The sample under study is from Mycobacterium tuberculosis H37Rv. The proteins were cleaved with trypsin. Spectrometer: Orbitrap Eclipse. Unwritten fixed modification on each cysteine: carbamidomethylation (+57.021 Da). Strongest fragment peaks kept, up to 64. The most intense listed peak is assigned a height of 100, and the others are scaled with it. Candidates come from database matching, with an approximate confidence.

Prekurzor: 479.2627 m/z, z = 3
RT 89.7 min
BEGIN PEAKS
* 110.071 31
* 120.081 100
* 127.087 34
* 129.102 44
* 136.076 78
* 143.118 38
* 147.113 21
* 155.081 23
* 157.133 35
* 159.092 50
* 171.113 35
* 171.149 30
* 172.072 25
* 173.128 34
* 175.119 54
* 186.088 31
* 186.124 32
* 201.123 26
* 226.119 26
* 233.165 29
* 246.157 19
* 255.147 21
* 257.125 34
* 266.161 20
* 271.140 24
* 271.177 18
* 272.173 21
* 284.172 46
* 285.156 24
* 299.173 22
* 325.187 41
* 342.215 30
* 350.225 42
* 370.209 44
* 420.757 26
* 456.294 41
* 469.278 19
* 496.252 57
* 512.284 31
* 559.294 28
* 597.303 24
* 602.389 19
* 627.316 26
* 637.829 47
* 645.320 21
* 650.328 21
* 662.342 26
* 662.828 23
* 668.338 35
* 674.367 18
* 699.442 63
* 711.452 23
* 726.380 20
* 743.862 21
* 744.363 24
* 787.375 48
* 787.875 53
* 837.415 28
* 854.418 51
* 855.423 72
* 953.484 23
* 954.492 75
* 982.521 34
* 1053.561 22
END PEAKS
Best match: IAGGAIVWATPDHK
Match confidence: very high
Monoisotopic mass: 1434.7619 Da | Precursor mass error: +3.0 ppm | Matched intensity: 29% | Bonds covered: 9 of 13 | Protein: Protein RecA (recA, P9WHJ3) | Taxon: Mycobacterium tuberculosis | Measured neutral mass: 1434.766 Da
Peak annotations: 110.07 is immonium H, 129.10 is y1-H2O+, 147.11 is y1+, 157.13 is a2+, 159.09 is immonium W, 186.09 is internal AGG, 257.13 is internal AGGA, 266.16 is y2-H2O+, 271.18 is a4+, 284.17 is y2+, 299.17 is b4+, 342.22 is a5+, 370.21 is b5+, 496.25 is y4+, 597.30 is y5+, 650.33 is y6-H2O+, 668.34 is y6+, 854.42 is y7+, 953.48 is y8+
Likely co-fragmented peptide: LGNVVVEVDHLDK, 3+, precursor 479.60. Ions: 171.11 is b2+, 285.16 is b3+, 512.28 is y4+, 627.32 is y5+, 726.38 is y6+, 855.42 is y7+, 954.49 is y8+, 1053.56 is y9+